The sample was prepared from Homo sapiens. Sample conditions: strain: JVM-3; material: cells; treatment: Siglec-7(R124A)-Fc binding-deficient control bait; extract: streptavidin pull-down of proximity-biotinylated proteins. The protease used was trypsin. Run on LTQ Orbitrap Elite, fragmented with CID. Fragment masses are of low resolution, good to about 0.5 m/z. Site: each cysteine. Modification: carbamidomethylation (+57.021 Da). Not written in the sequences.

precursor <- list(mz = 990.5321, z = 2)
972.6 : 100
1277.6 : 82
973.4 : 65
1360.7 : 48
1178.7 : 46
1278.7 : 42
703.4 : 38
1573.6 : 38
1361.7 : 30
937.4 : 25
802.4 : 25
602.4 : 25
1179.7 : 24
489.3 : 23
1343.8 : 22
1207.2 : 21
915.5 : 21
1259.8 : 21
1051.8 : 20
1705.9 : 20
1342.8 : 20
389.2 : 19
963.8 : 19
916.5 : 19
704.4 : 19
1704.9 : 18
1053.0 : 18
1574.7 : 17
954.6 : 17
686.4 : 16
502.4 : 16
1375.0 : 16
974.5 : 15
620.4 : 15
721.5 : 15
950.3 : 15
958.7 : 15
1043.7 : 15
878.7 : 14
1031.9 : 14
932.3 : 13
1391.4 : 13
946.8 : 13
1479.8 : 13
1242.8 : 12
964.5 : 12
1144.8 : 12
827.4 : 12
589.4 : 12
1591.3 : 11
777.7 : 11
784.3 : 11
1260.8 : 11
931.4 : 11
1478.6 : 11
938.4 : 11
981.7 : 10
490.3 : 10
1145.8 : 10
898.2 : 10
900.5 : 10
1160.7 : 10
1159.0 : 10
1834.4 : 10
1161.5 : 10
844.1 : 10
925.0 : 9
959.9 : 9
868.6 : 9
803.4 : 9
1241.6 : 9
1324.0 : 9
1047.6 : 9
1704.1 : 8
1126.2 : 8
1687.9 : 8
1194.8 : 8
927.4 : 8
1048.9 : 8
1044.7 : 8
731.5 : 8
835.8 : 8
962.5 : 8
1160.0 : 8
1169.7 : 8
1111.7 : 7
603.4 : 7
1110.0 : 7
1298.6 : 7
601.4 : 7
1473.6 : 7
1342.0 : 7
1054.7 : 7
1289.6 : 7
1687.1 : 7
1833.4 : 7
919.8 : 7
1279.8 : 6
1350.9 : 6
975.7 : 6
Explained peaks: y(3) (389.2); y(4) (502.4); y(5) (589.4); y(6) (703.4); y(7) (802.4); y(8) (915.5); y(9) (1043.7); y(10) (1144.8); y(11) (1259.8); y(12) (1360.7); b(5) (620.4); b(6) (721.5); b(8) (937.4); b(10) (1178.7); b(11) (1277.6); b(13) (1478.6); b(15) (1704.9); b(4)-H2O (489.3); b(9)-H2O (1047.6); y(15) or b(15)-NH3 (1687.9); precursor-H2O++ (981.7); b(4)-H2O isotope (490.3); y(6) isotope (704.4); y(7) isotope (803.4); b(8) isotope (938.4); y(9) isotope (1044.7); y(10) isotope (1145.8); b(10) isotope (1179.7); y(11) isotope (1260.8); b(11) isotope (1278.7); y(12) isotope (1361.7); b(15) isotope (1705.9)
Rank 1: [+27.9949]-TYLTITDTQLVNSLLEK (favoured) or T[+27.9949]YLTITDTQLVNSLLEK (outside chance)
Measured neutral mass: 1979.050 Da